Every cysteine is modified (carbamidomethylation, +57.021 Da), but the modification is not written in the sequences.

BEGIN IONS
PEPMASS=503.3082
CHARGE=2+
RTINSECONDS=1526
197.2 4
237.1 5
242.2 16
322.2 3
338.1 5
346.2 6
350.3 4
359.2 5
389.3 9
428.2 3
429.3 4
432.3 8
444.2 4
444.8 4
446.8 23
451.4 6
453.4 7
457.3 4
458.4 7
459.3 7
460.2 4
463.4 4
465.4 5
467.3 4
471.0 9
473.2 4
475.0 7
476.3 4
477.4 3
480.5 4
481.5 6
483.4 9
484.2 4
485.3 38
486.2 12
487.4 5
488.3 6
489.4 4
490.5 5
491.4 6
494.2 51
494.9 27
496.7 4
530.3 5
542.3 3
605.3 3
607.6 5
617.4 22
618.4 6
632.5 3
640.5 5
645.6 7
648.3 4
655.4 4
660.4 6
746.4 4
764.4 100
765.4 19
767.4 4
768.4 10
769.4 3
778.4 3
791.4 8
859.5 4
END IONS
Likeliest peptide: LKFSAIAQK
Confidence: very high, 99%
Other contenders: none
Modifications: none
Chemical formula: C47H80N12O12
Theoretical neutral mass: 1004.6019 Da
Error: -0.0 ppm
Bond coverage: 5 of 8
Precursor neutral mass: 1004.602 Da
Order not shown by the fragments: S4-I6, A7-Q8
Ions assigned: b2 at 242.2, y3 at 346.2, b3 at 389.3, y8(2+) at 446.8, b4-18 at 458.4, precursor-18(2+) at 494.2, y6 at 617.4, y6 13C at 618.4, b6 at 660.4, y7 at 764.4, y7 13C at 765.4, b8 at 859.5

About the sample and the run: Sample conditions: run type: standard; material: synthetic tryptic peptide pool. Mass spectrometer: Orbitrap Fusion ETD. Fragmentation method: CID. Expect fragment mass errors of up to 0.5 m/z. The sample consists of synthetic peptides.